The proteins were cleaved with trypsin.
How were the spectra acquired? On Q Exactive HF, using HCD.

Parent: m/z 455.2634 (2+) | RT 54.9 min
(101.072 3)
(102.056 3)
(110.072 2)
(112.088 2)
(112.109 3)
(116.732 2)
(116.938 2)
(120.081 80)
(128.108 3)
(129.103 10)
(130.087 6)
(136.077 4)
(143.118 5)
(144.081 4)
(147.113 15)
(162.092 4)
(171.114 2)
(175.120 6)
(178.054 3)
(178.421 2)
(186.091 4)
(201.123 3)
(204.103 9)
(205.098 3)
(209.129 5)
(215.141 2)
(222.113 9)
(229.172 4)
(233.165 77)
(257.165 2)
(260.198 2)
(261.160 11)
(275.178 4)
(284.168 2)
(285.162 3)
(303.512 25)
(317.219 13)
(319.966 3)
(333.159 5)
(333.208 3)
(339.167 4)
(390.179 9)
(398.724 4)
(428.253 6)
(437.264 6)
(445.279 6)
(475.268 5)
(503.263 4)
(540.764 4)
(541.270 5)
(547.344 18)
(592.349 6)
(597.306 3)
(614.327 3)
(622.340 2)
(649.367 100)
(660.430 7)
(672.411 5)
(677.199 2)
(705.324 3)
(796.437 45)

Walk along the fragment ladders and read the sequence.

Precursor: m/z 455.2634; charge: 2+; neutral mass: 908.512 Da.

Reading the y ions from the C-terminus, with water plus a proton (19.018) as the start:
y1 147.113: +128.095 = K
y2 260.198: +113.085 = L/I
y3 317.219: +57.021 = G
y4 445.279: +128.060 = Q
y5 592.349: +147.070 = F
y6 649.367: +57.018 = G
y7 796.437: +147.070 = F
Intact peptide (MH+) less the final y ion: 113.08 = L/I

LFGFQGLK is the matched peptide, and its calculated mass is 908.512 Da. Caveat: nothing in these steps tells L from I.

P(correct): 99%
Peak annotations: 101.072 imm(Q) | 120.081 imm(F) | 129.103 y1-H2O | 130.087 y1-NH3 | 143.118 internal GL-CO | 147.113 y1 | 171.114 internal GL | 205.098 internal FG | 233.165 a2 | 260.198 y2 | 261.160 b2 | 317.219 y3 | 333.159 internal GFQ | 390.179 internal GFQG | 398.724 y7^2+ | 428.253 y4-NH3 | 445.279 y4 | 592.349 y5 | 649.367 y6 | 796.437 y7